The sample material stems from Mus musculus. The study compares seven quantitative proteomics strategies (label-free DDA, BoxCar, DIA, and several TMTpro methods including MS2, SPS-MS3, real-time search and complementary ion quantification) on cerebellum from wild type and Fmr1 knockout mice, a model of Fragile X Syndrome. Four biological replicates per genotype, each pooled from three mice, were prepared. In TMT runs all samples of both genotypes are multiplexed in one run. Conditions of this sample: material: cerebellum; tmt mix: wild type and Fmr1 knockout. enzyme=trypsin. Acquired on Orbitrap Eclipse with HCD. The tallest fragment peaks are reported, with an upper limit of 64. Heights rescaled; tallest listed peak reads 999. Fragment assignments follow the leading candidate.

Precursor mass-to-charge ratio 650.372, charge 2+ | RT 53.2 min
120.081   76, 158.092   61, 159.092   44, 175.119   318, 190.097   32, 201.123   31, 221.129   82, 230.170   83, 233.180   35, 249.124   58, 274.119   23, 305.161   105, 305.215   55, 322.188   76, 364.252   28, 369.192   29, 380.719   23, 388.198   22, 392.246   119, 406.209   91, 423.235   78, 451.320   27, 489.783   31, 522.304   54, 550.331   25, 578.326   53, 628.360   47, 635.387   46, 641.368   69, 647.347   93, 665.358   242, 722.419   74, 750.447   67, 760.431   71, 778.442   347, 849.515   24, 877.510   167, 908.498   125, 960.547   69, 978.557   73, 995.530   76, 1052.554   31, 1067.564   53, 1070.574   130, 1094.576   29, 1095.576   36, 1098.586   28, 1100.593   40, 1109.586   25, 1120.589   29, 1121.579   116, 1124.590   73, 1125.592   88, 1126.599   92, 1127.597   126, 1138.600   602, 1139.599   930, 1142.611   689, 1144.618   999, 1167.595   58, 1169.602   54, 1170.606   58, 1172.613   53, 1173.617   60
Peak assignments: 175.119 is y1 +R; 322.188 is y2 +F; 423.235 is y3 +T; 522.304 is y4 +V; 635.387 is y5 +L; 722.419 is y6 +S; 908.498 is y7 +W; 392.246 is b1 +[TMTpro]-S; 578.326 is b2 +W; 665.358 is b3 +S; 778.442 is b4 +L; 877.510 is b5 +V; 978.557 is b6 +T; 158.092 is y1-NH3; 305.161 is y2-NH3; 406.209 is y3-NH3; 647.347 is b3-H2O; 760.431 is b4-H2O; 960.547 is b6-H2O; 364.252 is a1; 550.331 is a2; 750.447 is a4; 849.515 is a5; 641.368 is parent-H2O^2; 120.081 is F immonium; 159.092 is W immonium; 305.215 is whole tag
Ranked matches: {"[TMTpro]-SWSLVTFR": 0.99}
Elemental formula: C55[13C]7H95N13[15N]2O15 | Calculated monoisotopic mass: 1298.7308 Da | Share of listed intensity explained: 35% | Backbone bonds with an ion: 7 of 7 | Protein match: Plectin (Plec, Q9QXS1) | Protein positions: 1053-1060 | Protein's organism: Mus musculus | Neutral mass: 1298.729 Da